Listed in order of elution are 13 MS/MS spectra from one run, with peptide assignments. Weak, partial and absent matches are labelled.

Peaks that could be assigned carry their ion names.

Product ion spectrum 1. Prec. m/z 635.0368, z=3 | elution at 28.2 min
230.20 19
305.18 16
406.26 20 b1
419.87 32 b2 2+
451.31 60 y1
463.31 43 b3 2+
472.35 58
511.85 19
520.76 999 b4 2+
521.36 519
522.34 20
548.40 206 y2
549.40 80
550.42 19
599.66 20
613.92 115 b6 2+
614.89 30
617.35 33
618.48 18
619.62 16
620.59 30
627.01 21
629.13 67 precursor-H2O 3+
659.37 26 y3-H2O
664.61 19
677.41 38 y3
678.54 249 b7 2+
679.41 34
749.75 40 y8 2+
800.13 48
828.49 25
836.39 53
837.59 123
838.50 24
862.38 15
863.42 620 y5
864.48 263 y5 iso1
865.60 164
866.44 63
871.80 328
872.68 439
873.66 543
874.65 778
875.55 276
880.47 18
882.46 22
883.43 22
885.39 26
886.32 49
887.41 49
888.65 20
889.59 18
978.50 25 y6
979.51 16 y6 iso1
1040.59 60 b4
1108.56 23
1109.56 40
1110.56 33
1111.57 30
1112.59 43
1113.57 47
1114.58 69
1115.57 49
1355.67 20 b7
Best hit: [+304.2071]-TK[+304.2071]SN[+0.9840]GEEPK[+304.2071] - 0.99
PTMs: a TMTpro tag on the N-terminus, a TMTpro tag on K2, deamidation on N4 and a TMTpro tag on K9
Protein's organism: Homo sapiens
Residues the ladder does not order: G5-E6

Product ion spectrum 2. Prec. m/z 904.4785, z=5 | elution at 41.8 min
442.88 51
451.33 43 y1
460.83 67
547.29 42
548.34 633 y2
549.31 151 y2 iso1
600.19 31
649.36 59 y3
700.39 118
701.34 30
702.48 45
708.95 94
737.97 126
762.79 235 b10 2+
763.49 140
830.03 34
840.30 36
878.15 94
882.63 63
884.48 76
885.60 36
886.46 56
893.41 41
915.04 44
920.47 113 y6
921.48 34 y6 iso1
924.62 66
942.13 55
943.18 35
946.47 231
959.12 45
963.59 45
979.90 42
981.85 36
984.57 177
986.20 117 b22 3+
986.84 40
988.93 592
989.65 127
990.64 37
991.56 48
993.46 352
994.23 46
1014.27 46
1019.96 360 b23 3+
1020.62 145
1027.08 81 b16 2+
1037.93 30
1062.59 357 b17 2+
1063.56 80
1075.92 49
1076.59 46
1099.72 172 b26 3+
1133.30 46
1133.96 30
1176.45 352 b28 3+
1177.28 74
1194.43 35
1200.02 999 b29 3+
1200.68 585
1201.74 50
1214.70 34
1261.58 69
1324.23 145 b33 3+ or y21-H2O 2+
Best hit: [+304.2071]-SDGAPASDSK[+304.2071]PGSSEAAPSSK[+304.2071]ETPAATEAPSSTPK[+304.2071] picked at isotope +1 - 0.90
PTMs: a TMTpro tag on the N-terminus, a TMTpro tag on K10, a TMTpro tag on K21 and a TMTpro tag on K35
Protein's organism: Homo sapiens
Residues the ladder does not order: S1-K10, P11-A16, P18-E22, P24-A26, T27-E28, P30-S32

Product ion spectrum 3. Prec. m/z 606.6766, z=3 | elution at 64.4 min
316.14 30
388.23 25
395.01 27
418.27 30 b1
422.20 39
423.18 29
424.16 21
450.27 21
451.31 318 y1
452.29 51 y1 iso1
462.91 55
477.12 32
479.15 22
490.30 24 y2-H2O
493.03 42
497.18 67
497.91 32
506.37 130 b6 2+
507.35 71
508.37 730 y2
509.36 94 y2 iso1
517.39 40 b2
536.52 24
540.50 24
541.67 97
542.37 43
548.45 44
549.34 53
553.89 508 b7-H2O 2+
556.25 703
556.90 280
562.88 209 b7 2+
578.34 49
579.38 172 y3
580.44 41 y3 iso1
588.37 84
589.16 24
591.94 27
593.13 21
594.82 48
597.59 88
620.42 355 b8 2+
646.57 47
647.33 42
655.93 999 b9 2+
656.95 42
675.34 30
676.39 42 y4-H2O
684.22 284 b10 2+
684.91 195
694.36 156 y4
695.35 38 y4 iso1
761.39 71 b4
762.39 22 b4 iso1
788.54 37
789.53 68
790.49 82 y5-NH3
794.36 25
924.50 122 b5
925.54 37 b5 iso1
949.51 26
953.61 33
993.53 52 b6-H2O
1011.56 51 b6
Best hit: [+304.2071]-LVDEYSLN[+0.9840]AGK[+304.2071] - 0.99
PTMs: a TMTpro tag on the N-terminus, deamidation on N8 and a TMTpro tag on K11
Protein's organism: Homo sapiens
Residues the ladder does not order: D3-E4

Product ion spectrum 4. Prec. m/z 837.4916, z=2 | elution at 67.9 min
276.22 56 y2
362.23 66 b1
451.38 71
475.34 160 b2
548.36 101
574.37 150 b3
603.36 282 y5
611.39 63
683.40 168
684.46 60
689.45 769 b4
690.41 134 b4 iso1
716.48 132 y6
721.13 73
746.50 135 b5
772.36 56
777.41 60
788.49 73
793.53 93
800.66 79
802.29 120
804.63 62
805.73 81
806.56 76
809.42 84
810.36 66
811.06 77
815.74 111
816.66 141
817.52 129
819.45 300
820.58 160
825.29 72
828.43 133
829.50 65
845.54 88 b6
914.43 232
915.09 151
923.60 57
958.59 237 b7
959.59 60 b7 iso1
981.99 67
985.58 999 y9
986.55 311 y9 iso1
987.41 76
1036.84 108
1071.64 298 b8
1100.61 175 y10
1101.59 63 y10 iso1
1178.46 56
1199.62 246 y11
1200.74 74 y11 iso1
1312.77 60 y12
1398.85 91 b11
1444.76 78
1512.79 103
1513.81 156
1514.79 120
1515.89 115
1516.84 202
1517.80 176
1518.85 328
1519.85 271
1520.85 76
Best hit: [+304.2071]-GIVN[+0.9840]GVILPTETR - 0.99
PTMs: a TMTpro tag on the N-terminus and deamidation on N4
Protein's organism: Homo sapiens
Residues the ladder does not order: P9-E11, T12-R13

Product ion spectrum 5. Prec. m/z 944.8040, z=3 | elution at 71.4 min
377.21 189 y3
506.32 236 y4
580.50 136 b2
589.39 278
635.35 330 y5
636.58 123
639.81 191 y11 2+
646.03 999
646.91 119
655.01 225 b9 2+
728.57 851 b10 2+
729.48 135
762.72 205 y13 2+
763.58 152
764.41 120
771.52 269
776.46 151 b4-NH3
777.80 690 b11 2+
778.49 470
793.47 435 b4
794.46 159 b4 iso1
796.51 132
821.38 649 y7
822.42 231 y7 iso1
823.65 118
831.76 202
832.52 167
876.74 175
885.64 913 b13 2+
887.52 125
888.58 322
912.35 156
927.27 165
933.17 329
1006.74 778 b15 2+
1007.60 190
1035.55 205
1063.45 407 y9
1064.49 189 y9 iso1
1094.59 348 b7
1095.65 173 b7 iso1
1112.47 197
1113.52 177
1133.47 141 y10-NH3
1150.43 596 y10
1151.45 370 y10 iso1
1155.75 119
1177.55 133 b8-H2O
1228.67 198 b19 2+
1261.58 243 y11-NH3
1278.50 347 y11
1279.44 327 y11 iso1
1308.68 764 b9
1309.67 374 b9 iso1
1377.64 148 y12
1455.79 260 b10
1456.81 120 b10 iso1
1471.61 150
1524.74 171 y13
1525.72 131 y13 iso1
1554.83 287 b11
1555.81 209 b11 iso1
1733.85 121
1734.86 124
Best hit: [+304.2071]-FQNVN[+0.9840]SVTIFVQSNQGEEETTR - 0.65; else [+304.2071]-FQN[+0.9840]VNSVTIFVQSNQGEEETTR - 0.30
These differ only in where the modification sits.
Protein's organism: Homo sapiens

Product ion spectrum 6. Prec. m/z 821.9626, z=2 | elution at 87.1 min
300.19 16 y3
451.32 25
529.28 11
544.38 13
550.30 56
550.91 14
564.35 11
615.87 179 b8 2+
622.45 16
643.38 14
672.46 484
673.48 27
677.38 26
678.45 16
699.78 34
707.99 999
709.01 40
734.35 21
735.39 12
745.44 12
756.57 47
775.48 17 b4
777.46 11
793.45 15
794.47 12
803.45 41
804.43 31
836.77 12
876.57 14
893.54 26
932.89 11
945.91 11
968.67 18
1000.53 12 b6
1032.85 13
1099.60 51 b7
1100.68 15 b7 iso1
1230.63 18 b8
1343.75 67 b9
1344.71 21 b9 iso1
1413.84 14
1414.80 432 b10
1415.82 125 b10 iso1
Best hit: [+304.2071]-INQDPQVMLAPL - 0.99
PTMs: a TMTpro tag on the N-terminus
Protein's organism: Homo sapiens
Residues the ladder does not order: I1-D4, P5-Q6, P11-L12

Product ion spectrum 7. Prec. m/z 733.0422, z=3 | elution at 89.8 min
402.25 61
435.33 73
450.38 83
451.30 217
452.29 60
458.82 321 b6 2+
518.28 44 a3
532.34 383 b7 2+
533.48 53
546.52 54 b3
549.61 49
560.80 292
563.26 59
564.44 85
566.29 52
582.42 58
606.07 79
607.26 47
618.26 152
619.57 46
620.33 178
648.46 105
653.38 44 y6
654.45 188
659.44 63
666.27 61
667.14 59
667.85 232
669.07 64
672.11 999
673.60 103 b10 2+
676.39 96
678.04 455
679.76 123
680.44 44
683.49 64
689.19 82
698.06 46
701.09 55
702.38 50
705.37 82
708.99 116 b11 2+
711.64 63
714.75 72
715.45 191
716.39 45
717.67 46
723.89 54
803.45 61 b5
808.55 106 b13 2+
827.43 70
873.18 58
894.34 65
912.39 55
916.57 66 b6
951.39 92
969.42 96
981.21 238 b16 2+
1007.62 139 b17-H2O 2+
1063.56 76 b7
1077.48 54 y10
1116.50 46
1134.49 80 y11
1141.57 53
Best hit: [+304.2071]-AVAEQLFGPQAQAEN[+0.9840]TAF - 0.70; else [+304.2071]-AVAEQLFGPQAQ[+0.9840]AENTAF - 0.05
These differ only in where the modification sits.

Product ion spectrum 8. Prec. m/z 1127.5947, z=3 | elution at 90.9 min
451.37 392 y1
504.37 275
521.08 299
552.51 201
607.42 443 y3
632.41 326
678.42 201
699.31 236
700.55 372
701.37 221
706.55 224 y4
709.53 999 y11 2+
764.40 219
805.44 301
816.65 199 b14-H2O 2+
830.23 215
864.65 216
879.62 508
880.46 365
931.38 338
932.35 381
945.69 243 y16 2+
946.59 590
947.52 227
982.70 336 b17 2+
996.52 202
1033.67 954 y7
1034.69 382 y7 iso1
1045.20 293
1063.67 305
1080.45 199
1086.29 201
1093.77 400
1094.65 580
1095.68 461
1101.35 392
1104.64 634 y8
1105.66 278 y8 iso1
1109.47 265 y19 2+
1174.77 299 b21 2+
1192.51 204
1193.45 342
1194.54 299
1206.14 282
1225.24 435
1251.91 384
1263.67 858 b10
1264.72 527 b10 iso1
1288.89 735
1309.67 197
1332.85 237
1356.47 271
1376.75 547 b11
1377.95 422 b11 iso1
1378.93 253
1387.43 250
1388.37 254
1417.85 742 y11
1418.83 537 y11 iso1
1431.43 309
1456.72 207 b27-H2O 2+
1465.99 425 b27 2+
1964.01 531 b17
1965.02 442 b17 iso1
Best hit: [+304.2071]-GDGPYSLVAVIN[+0.9840]SAQDAPSEAPTEVGVK[+304.2071] - 0.60; else [+304.2071]-GDGPYSLVAVINSAQ[+0.9840]DAPSEAPTEVGVK[+304.2071] - 0.10
These differ only in where the modification sits.

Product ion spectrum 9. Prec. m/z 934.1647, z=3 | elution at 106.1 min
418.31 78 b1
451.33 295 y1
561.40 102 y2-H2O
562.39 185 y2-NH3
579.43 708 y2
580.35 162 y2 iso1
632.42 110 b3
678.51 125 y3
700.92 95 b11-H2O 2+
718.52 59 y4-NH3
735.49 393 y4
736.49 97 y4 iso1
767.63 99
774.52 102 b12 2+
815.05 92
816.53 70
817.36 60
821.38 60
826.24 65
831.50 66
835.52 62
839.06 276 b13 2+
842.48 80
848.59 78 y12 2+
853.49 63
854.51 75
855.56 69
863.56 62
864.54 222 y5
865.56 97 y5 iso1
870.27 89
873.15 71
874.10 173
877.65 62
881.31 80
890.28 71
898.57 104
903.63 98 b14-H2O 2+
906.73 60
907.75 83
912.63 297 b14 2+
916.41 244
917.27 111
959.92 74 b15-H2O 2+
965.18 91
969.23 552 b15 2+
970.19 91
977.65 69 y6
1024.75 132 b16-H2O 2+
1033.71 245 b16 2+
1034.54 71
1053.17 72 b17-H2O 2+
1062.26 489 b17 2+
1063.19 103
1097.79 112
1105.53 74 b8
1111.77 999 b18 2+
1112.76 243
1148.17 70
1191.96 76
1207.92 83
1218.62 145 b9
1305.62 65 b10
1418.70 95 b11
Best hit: [+304.2071]-IDVN[+0.9840]GDGELSLEEFIEGVQK[+304.2071] - 0.80

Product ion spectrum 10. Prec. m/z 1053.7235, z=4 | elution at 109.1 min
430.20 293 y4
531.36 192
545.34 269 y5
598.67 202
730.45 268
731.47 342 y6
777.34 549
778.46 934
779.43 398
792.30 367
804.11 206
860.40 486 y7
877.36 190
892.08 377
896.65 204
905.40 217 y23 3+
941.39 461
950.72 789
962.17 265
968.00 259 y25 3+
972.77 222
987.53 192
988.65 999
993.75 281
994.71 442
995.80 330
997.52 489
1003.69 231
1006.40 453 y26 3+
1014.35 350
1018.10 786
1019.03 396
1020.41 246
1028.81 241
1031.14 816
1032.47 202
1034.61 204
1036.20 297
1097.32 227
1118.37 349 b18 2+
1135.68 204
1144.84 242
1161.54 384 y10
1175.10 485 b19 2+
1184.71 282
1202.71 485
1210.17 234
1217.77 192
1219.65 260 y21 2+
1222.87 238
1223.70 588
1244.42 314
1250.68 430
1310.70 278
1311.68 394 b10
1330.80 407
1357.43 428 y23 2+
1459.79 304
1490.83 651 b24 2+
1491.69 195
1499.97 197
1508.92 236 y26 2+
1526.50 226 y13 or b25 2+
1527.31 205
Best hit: [+304.2071]-SMN[+0.9840]GALAFVDTSDC[+57.0215]TVM[+15.9949]NIAEHYMASDVEWDPTGR - 0.75

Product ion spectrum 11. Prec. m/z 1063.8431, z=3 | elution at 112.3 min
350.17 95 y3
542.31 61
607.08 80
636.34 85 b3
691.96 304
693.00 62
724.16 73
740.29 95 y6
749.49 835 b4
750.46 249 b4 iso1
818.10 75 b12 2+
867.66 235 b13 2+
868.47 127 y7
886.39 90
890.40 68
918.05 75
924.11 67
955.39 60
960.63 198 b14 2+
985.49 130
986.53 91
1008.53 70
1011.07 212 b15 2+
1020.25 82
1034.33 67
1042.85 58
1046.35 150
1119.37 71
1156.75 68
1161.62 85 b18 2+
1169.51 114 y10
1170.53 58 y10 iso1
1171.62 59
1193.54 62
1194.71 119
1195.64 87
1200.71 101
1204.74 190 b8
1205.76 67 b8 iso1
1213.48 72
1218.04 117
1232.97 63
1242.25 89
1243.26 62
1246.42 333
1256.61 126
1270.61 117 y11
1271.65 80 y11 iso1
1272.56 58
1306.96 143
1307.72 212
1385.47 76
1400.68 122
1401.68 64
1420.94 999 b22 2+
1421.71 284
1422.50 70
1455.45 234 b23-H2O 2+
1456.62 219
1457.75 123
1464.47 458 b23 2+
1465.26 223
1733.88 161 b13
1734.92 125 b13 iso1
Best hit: [+304.2071]-MEAIPC[+57.0215]VVGDEEVWTSDVQYQVSPF - 0.90
PTMs: a TMTpro tag on the N-terminus and carbamidomethylation on C6
Protein's organism: Homo sapiens
Residues the ladder does not order: M1-A3, P5-V8, G9-E12, S16-V18, Y20-V22, P24-F25

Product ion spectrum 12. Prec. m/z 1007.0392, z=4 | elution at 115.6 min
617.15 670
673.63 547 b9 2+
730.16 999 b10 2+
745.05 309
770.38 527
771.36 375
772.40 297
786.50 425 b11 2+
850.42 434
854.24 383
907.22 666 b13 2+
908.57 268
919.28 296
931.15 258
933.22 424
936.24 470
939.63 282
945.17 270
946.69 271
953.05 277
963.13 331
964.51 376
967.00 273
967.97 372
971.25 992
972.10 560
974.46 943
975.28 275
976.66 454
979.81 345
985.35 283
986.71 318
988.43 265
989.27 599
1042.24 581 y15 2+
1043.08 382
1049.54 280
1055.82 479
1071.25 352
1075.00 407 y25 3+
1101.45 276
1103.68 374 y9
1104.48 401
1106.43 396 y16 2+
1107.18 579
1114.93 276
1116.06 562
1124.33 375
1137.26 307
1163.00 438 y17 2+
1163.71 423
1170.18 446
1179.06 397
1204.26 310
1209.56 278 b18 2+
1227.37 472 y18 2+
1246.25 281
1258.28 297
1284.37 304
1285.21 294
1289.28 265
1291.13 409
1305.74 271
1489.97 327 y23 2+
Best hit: [+304.2071]-LRDLEDADLLIQLEAFEEAK[+304.2071]AEDEEELLR picked at isotope +1 - 0.99
PTMs: a TMTpro tag on the N-terminus and a TMTpro tag on K20
Protein's organism: Homo sapiens
Residues the ladder does not order: L1-L4, E5-D6, A7-L9, A15-E18, A19-K20, A21-R29

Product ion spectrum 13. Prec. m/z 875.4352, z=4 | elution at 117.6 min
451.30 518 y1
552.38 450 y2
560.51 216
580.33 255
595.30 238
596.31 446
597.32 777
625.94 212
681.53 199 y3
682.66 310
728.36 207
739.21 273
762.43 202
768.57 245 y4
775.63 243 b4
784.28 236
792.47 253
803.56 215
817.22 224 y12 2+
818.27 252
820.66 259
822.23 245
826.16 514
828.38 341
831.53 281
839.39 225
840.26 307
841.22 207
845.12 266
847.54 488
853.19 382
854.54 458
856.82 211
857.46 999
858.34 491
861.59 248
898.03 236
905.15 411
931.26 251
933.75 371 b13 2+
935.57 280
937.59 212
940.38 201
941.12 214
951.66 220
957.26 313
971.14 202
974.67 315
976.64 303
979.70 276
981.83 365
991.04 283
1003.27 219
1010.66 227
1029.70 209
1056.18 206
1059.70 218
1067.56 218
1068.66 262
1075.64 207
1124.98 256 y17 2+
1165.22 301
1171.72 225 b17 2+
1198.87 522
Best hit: [+304.2071]-LIDETQDMLLEM[+15.9949]LEDMTTGTESETK[+304.2071] picked at isotope +1 - 0.60; else [+304.2071]-LIDETQDMLLEMLEDM[+15.9949]TTGTESETK[+304.2071] picked at isotope +1 - 0.25
These differ only in where the modification sits.
Protein's organism: Homo sapiens

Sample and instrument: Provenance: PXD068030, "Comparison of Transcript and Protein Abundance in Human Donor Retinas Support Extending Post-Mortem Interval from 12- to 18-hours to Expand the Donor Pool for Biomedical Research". Derived from Homo sapiens. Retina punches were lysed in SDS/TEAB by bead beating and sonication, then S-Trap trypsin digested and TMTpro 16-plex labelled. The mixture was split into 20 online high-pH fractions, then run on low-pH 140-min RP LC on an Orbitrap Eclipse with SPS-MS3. Sample details: material: retina (macular punch inferior to fovea); mixed in multiplex: post-mortem interval 12 h and 18 h, 7 donors; fraction: high pH fraction 23% acetonitrile. enzyme=trypsin. Instrument: Orbitrap Eclipse, CID. The fragment scans are low resolution (about ±0.5 m/z).